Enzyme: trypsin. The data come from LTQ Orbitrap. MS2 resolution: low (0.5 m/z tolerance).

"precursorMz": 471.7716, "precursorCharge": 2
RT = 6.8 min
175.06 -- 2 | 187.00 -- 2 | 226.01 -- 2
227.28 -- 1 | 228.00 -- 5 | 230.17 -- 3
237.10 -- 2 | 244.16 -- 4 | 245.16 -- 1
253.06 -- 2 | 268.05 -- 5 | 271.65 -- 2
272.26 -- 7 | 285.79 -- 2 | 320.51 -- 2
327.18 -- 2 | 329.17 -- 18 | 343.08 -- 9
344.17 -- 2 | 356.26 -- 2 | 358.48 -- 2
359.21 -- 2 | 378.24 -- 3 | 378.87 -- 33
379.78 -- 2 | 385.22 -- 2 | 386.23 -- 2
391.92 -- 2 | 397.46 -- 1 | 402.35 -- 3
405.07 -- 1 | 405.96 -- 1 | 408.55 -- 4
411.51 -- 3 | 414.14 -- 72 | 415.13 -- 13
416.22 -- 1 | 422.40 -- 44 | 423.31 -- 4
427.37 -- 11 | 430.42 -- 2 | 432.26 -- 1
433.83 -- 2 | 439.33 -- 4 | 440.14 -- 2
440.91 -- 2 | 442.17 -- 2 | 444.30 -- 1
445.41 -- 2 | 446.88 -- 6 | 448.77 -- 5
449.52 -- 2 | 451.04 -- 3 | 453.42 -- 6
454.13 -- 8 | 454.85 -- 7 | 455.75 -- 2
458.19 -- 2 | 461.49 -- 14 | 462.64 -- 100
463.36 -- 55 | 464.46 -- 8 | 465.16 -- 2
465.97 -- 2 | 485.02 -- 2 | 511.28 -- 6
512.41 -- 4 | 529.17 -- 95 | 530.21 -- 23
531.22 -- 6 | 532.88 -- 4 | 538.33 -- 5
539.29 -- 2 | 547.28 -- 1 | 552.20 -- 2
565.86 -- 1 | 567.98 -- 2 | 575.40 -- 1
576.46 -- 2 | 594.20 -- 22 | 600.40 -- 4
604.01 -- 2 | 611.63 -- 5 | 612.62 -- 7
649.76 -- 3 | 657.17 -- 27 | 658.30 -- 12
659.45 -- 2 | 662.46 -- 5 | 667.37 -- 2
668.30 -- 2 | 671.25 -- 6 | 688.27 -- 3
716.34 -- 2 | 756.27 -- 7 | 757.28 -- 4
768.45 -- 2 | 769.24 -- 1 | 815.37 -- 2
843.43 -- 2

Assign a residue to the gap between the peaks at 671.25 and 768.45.
The gap equals 97.20 and corresponds to proline (P), which has a residue mass of 97.05.

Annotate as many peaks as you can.
- y1, 175.06
- y3, 343.08
- y4, 414.14
- y5, 529.17
- y6, 657.17
- y6++, 329.17
- y7, 756.27
- y7++, 378.87
- y8++, 422.40
- b7, 671.25
- b8, 768.45
- b3-H2O, 268.05
- p-H2O++, 462.64
- y4 isotope, 415.13
- y5 isotope, 530.21
- y6 isotope, 658.30
- y7 isotope, 757.28

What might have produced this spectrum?
VSVKDAAPR (confidence 0.99)

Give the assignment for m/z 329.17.
m/z 329.17 = y6++; the last 6 residues (KDAAPR), charge 2+.

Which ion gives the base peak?
The identity of the m/z 462.64 peak is p-H2O++: the whole peptide after loss of water.

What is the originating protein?
Large ribosomal subunit protein uL14 (rplN, B2UEK9, Ralstonia pickettii), residues 41 to 49.